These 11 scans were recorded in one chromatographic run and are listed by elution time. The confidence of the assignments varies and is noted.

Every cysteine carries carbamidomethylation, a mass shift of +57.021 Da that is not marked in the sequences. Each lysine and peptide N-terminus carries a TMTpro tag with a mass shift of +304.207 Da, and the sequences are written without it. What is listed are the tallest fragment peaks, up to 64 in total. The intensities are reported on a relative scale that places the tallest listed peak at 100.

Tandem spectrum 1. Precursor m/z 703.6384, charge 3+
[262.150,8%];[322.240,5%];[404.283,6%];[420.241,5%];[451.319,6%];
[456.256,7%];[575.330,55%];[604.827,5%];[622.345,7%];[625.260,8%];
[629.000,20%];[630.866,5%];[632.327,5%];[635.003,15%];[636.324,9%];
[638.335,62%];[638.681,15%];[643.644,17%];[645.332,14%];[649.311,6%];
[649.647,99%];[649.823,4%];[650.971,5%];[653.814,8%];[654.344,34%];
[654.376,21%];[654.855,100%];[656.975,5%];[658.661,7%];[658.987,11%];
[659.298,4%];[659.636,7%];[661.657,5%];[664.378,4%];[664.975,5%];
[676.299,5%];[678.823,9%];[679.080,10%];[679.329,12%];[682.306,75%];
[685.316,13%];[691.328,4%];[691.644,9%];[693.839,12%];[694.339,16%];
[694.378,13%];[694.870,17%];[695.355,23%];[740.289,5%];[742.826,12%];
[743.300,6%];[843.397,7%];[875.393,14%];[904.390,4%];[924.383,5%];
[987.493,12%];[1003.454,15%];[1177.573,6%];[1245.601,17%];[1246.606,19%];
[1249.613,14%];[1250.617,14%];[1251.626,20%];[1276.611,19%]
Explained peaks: 262.15 is y2, 625.26 is y5, 740.29 is y6, 685.32 is b8 2+, 742.83 is b9 2+, 924.38 is b12 2+, 636.32 is b8-H3PO4 2+, 693.84 is b9-H3PO4 2+, 875.39 is b12-H3PO4 2+, 682.31 is precursor-CH4SO 3+, 694.34 is b9-H3PO4 2+ isotope
Sequence: SRRGYS(ph)YDDSM(ox)ESR (outside chance); else S(ph)RRGYSYDDSM(ox)ESR (outside chance)
The peaks do not settle the modification site.

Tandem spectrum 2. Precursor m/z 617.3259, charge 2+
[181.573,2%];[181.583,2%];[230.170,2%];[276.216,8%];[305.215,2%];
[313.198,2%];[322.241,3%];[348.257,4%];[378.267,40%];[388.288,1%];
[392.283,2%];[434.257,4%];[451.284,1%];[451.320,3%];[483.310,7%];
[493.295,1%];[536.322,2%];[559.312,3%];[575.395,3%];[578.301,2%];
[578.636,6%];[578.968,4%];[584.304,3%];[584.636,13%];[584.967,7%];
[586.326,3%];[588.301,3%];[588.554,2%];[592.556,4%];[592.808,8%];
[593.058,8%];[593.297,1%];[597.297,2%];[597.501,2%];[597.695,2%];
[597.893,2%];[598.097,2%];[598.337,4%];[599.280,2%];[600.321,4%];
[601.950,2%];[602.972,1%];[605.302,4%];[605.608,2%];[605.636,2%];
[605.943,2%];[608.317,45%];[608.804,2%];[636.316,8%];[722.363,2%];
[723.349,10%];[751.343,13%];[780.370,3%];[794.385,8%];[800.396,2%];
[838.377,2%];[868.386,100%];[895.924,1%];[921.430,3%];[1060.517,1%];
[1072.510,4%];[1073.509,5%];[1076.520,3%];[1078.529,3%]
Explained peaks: no assignments
Sequence: none found

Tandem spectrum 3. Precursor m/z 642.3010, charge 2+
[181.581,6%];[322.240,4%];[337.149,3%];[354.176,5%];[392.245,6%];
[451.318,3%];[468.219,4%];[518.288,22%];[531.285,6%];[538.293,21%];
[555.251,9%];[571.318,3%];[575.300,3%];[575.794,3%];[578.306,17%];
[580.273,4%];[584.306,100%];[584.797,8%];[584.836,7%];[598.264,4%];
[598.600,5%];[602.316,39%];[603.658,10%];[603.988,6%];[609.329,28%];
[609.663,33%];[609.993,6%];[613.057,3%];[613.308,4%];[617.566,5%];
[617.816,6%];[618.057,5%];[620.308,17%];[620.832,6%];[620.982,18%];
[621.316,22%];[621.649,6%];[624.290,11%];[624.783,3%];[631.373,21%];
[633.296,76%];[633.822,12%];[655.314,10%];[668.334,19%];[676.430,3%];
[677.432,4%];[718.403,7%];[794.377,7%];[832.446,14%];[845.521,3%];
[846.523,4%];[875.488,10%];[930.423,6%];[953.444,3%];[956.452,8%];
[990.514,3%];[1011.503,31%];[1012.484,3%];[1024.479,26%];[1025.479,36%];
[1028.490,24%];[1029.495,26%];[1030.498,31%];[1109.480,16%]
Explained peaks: no assignments
Sequence: unknown

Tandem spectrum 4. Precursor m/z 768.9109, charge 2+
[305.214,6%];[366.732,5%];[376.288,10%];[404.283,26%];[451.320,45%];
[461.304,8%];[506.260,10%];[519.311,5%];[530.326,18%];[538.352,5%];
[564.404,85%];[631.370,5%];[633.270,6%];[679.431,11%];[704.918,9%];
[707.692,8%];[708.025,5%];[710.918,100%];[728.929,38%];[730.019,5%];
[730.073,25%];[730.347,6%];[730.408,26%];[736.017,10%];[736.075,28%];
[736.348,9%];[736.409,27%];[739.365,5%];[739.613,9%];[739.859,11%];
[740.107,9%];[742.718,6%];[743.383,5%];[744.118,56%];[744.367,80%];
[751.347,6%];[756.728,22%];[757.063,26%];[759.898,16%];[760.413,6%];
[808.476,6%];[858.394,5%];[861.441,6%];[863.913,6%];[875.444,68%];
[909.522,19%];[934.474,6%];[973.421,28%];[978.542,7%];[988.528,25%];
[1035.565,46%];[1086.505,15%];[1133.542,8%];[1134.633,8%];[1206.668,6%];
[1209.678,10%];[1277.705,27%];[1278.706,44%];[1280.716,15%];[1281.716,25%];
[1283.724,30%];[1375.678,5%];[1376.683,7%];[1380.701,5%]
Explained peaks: 451.32 is y1, 538.35 is y2, 909.52 is y5, 1133.54 is y7, 404.28 is b1, 461.30 is b2, 1086.51 is b7, 978.54 is y6-H3PO4, 1035.57 is y7-H3PO4, 530.33 is b3-H3PO4, 988.53 is b7-H3PO4, 376.29 is a1, 305.21 is whole tag
Sequence: VGS(ph)LEESK (favoured)

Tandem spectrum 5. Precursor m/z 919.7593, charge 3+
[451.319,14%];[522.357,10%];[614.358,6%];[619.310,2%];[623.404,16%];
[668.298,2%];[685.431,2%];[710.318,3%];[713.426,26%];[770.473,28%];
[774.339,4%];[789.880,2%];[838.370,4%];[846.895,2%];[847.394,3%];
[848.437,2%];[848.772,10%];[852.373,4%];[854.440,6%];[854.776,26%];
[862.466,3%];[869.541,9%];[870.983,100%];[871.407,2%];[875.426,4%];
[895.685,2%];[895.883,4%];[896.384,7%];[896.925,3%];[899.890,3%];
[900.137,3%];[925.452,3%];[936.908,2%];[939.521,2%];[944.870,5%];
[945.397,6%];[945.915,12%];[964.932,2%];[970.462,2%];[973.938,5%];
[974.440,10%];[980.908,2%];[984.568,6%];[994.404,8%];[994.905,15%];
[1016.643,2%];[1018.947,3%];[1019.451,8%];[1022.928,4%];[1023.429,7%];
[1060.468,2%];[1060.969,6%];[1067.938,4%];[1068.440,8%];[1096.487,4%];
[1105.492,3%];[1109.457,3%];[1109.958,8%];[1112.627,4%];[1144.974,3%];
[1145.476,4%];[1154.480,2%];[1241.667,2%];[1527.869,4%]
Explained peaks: no assignments
Sequence: no peptide assigned

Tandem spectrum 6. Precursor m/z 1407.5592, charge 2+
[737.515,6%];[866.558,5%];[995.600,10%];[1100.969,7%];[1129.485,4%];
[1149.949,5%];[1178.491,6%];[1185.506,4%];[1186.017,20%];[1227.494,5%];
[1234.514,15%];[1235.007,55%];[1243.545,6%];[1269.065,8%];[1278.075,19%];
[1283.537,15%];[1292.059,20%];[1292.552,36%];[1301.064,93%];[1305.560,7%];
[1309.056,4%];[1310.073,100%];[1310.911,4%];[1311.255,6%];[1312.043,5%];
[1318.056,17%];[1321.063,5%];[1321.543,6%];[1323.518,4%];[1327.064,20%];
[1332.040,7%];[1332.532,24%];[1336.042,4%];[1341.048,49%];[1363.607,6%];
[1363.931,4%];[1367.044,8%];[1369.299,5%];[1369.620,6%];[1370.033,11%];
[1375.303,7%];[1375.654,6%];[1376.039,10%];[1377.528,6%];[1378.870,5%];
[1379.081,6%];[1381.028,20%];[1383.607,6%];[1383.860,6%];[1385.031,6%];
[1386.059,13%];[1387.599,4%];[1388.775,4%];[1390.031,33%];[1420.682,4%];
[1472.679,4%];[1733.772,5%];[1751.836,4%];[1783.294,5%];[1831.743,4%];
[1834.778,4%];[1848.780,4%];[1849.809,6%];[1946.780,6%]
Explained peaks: no assignments
Sequence: not identified

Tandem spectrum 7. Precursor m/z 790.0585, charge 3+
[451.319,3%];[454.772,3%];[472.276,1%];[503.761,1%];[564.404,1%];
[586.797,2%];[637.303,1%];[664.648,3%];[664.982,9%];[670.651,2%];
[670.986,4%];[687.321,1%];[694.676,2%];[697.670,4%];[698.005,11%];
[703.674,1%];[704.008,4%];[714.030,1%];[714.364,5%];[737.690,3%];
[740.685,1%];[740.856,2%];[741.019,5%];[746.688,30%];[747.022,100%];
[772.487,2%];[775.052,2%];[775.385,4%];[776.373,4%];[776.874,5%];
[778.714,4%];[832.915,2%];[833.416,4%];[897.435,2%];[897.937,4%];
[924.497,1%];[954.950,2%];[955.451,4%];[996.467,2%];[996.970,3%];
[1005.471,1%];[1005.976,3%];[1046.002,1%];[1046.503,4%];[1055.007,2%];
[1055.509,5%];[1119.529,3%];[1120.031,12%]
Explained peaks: no assignments
Sequence: no peptide assigned

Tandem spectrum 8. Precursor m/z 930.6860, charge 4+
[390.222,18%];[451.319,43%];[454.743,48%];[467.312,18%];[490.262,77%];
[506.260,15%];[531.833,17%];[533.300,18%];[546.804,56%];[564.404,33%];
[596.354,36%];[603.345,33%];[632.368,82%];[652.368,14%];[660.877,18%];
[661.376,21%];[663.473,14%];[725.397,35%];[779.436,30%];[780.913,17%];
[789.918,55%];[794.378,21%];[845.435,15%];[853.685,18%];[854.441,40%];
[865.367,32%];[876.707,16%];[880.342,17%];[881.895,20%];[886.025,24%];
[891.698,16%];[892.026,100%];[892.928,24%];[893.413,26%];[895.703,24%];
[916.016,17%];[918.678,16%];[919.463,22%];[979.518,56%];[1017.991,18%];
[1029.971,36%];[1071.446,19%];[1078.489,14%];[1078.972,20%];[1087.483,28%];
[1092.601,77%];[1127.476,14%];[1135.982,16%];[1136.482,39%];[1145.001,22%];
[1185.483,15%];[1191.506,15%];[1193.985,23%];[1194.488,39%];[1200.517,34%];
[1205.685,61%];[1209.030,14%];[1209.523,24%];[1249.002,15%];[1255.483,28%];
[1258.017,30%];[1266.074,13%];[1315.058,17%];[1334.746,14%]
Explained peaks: no assignments
Sequence: no peptide assigned

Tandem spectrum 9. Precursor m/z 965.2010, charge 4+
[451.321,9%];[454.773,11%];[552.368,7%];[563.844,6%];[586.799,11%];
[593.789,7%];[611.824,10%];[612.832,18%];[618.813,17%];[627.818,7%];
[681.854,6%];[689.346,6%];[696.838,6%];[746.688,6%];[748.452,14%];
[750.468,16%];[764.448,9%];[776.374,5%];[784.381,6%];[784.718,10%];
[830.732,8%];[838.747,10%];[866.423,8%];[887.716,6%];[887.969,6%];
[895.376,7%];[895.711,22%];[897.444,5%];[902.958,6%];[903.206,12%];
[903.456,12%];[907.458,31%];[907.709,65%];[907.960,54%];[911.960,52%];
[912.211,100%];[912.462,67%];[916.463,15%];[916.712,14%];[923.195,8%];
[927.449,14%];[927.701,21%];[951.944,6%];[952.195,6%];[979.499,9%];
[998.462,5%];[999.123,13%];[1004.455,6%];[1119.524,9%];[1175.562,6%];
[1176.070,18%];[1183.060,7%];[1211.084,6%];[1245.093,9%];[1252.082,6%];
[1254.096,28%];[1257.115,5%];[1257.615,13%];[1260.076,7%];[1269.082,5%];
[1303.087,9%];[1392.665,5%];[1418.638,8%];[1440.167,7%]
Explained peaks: no assignments
Sequence: unidentified

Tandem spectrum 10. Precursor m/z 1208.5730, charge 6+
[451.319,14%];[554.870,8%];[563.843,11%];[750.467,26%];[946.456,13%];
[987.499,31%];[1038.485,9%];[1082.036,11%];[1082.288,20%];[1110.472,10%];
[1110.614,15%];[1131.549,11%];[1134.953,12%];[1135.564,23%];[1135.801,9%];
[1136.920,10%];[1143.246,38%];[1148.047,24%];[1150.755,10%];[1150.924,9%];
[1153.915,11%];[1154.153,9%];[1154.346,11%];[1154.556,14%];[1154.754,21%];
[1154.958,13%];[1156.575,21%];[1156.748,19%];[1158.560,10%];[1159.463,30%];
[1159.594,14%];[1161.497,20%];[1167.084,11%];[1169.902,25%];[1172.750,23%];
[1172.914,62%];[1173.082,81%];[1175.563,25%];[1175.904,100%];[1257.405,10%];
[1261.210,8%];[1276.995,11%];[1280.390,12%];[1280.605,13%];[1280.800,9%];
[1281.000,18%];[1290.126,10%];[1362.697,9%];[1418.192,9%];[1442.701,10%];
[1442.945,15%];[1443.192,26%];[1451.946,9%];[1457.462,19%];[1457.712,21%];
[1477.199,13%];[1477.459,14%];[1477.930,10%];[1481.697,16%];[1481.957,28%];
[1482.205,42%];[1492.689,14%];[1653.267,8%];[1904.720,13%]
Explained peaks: no assignments
Sequence: no peptide assigned

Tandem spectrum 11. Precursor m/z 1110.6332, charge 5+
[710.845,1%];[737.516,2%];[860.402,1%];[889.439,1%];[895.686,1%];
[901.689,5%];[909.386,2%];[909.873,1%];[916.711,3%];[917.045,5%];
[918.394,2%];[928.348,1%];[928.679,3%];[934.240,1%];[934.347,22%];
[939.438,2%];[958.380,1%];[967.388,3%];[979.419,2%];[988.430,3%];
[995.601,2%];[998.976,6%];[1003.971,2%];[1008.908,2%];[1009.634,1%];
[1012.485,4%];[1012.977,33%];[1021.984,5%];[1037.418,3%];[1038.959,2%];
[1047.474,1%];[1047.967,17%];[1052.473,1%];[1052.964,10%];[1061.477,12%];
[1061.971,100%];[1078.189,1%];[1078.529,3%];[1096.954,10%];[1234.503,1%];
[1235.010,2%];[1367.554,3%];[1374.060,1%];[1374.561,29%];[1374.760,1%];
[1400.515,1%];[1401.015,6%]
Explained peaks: no assignments
Sequence: no reliable match

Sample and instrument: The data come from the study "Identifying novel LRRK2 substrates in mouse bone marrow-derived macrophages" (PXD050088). organism=Mus musculus. The study asks how the Parkinson's disease-linked LRRK2 G2019S variant, and a kinase-dead D1994A mutant, change LRRK2 substrate phosphorylation in mouse bone marrow-derived macrophages after lysosomal damage. Wild-type and mutant macrophages, untreated or treated with LLOMe, were compared by TMTpro 16-plex proteomics and phosphoproteomics with four replicates per condition. The sample: material: bone marrow-derived macrophages. Proteins were digested with trypsin. Instrument = Orbitrap Eclipse; fragmentation = CID.